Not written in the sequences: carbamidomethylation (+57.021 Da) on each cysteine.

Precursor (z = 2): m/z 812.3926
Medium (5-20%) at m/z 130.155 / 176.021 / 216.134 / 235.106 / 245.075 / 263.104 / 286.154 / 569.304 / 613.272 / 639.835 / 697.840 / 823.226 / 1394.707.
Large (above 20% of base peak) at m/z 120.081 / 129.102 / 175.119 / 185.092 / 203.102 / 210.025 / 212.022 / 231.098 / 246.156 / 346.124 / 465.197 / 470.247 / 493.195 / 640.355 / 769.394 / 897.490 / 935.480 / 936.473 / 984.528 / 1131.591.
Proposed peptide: TEDFFSKEAVSHAR - 0.99
Calculated mass: 1622.7689 Da
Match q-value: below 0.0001
Protein's organism: Leishmania tarentolae
Measured neutral mass: 1622.771 Da
Order taken from the database: T1-E2, A9-V10, S11-H12
Ions assigned:
- b3+, 346.124
- y9+, 984.528
- y7+, 769.394
- y10+, 1131.591
- imm(F), 120.081
- b2+, 231.098
- y1+, 175.119
- y6+, 640.355
- a2+, 203.102
- y4+, 470.247
- b4+, 493.195
- y2+, 246.156
- y8+, 897.490
- a4+, 465.197
- internal FS, 235.106
- y11++, 639.835
- internal SK, 216.134
- internal DF, 263.104
- internal ED, 245.075

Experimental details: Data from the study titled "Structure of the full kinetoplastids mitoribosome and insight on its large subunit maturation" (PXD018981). Species in the dataset: Leishmania tarentolae and Trypanosoma cruzi cruzi. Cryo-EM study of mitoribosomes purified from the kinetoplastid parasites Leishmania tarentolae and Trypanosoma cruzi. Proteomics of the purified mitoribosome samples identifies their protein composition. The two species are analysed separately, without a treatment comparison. enzyme=trypsin. Instrument = Q Exactive; fragmentation = HCD.